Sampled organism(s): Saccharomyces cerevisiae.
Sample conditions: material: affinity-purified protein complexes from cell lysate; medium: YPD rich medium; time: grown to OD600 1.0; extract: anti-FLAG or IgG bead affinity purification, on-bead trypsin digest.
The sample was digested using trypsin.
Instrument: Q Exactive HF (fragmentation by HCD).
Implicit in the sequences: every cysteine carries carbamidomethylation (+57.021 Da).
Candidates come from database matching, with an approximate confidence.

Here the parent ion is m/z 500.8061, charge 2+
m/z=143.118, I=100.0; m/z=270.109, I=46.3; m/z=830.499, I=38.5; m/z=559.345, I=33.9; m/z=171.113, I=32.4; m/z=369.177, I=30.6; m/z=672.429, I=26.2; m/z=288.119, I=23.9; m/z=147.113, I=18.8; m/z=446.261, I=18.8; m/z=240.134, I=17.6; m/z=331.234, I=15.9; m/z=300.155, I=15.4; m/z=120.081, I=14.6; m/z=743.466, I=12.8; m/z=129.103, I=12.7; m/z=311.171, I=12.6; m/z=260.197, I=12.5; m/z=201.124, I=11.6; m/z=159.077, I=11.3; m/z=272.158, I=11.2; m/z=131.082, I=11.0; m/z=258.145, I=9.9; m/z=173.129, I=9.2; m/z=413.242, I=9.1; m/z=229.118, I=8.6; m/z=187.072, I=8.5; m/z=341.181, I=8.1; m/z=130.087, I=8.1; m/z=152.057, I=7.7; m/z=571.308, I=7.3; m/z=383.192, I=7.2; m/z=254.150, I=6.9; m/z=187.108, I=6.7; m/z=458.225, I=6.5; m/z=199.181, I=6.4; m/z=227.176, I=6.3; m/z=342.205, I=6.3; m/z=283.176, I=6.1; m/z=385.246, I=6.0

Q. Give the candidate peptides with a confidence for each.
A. GLSAIIDALK - secure, 99%

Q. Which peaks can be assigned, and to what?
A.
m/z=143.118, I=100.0 a2; m/z=270.109, I=46.3 ?; m/z=830.499, I=38.5 y8; m/z=559.345, I=33.9 y5; m/z=171.113, I=32.4 b2; m/z=369.177, I=30.6 ?; m/z=672.429, I=26.2 y6; m/z=288.119, I=23.9 ?; m/z=147.113, I=18.8 y1; m/z=446.261, I=18.8 y4; m/z=240.134, I=17.6 b3-H2O; m/z=331.234, I=15.9 y3; m/z=300.155, I=15.4 IDA internal; m/z=120.081, I=14.6 ?; m/z=743.466, I=12.8 y7; m/z=129.103, I=12.7 y1-H2O; m/z=311.171, I=12.6 b4-H2O; m/z=260.197, I=12.5 y2; m/z=201.124, I=11.6 LS internal; m/z=159.077, I=11.3 SA internal; m/z=272.158, I=11.2 LSA internal; m/z=131.082, I=11.0 SA-CO internal; m/z=258.145, I=9.9 b3; m/z=173.129, I=9.2 LS-CO internal; m/z=413.242, I=9.1 AIID internal; m/z=229.118, I=8.6 ID internal; m/z=187.072, I=8.5 DA internal; m/z=341.181, I=8.1 ?; m/z=130.087, I=8.1 y1-NH3; m/z=152.057, I=7.7 ?; m/z=571.308, I=7.3 ?; m/z=383.192, I=7.2 ?; m/z=254.150, I=6.9 LSA-H2O internal; m/z=187.108, I=6.7 ?; m/z=458.225, I=6.5 ?; m/z=199.181, I=6.4 II-CO internal; m/z=227.176, I=6.3 II internal; m/z=342.205, I=6.3 IID internal; m/z=283.176, I=6.1 ?; m/z=385.246, I=6.0 LSAI internal

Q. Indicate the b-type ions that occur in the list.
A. b2 and b3.